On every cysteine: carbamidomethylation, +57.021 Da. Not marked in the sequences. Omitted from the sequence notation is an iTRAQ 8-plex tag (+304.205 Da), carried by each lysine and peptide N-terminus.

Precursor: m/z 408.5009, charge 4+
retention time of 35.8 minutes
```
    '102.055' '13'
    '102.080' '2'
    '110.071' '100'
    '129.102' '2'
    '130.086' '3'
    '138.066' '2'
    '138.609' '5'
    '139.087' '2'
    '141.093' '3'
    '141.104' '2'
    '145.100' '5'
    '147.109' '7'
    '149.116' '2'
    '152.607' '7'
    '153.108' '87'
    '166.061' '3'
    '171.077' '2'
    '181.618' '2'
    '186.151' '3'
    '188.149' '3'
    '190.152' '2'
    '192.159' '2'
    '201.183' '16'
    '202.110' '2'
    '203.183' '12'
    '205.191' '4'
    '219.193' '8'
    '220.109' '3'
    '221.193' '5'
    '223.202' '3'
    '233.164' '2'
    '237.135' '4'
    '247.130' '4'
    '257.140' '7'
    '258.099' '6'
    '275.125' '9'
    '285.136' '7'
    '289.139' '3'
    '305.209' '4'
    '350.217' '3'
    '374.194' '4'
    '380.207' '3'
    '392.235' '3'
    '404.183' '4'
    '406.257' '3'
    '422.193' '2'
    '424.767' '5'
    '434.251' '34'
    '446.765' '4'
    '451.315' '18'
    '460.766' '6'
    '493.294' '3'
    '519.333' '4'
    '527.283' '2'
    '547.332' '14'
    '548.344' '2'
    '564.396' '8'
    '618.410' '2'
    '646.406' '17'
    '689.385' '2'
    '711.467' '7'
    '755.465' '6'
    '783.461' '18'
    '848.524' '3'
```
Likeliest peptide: ELVHHFLK
Assignment confidence: 0.99
Formula: C63[13C]14H123N19[15N]2O17; Theoretical neutral mass: 1629.9816 Da; Precursor mass error: -4.4 ppm; Explained intensity: 54%; Bonds covered: 7 of 7; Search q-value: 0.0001; Observed mass: 1629.974 Da
Identified fragments: 451.315 = y1 | 564.396 = y2 | 711.467 = y3 | 848.524 = y4 | 424.767 = y4++ | 493.294 = y5++ | 434.251 = b1 | 547.332 = b2 | 646.406 = b3 | 783.461 = b4 | 392.235 = b4++ | 460.766 = b5++ | 406.257 = a1 | 519.333 = a2 | 618.410 = a3 | 755.465 = a4 | 237.135 = int VH | 247.130 = int HH-CO | 275.125 = int HH | 350.217 = int LVH | 422.193 = int HHF | 102.055 = Imm-E | 110.071 = Imm-H | 305.209 = cleaved tag

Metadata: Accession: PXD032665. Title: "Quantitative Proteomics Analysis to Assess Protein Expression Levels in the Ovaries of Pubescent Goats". The sample was prepared from Capra hircus. Sample details: strain: Anhui white goat; material: ovary; itraq mix: prepubertal and pubertal ovaries. Digestion was done with trypsin. The experiment used Q Exactive HF as its mass spectrometer.